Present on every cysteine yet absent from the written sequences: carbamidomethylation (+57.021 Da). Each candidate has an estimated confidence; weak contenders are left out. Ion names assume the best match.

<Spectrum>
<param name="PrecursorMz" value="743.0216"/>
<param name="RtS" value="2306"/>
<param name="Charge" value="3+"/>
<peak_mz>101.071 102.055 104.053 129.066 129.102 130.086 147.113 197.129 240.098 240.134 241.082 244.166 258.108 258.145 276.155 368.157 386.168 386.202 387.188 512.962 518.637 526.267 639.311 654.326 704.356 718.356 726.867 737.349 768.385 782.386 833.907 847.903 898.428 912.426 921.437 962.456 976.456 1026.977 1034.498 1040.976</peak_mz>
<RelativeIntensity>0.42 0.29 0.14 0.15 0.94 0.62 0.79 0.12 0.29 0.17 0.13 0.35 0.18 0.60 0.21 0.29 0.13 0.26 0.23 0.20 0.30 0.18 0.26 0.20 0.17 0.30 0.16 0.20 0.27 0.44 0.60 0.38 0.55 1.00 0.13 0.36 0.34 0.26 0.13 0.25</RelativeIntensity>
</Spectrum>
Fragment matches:
| m/z | ion |
|---|---|
| 147.113 | y1 +K |
| 276.155 | y2 +E |
| 639.311 | b5 |
| 526.267 | b8²⁺ +QQR |
| 654.326 | b10²⁺ +QQ |
| 718.356 | b11²⁺ +Q |
| 782.386 | b12²⁺ +Q |
| 847.903 | b13²⁺ +M |
| 912.426 | b14²⁺ +E |
| 976.456 | b15²⁺ +Q |
| 1040.976 | b16²⁺ +E |
| 129.102 | y1-H2O |
| 130.086 | y1-NH3 |
| 258.145 | y2-H2O |
| 386.202 | y3-H2O |
| 387.188 | y3-NH3 |
| 1034.498 | b8-NH3 |
| 197.129 | a2 |
| 737.349 | precursor-NH3³⁺ |
| 240.098 | int EQ-H2O |
| 258.108 | int EQ |
| 368.157 | int EQQ-H2O |
| 386.168 | int EQQ |
| 101.071 | immonium Q |
| 102.055 | immonium E |
| 104.053 | immonium M |
Sequence: (pyro)-QLREEQQRQQQQMEQEK
Reliability: 0.99
Mods: cyclisation to pyroglutamate on the N-terminus
Chemical formula: C89H147N31O34S
Calculated monoisotopic mass: 2226.0447 Da
Share of listed intensity explained: 71%
Protein match: Plectin (Plec, Q9QXS1)
Position in protein: 2674-2690

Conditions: This sample is of Mus musculus origin. Enzyme: trypsin. Ion dissociation was performed by HCD.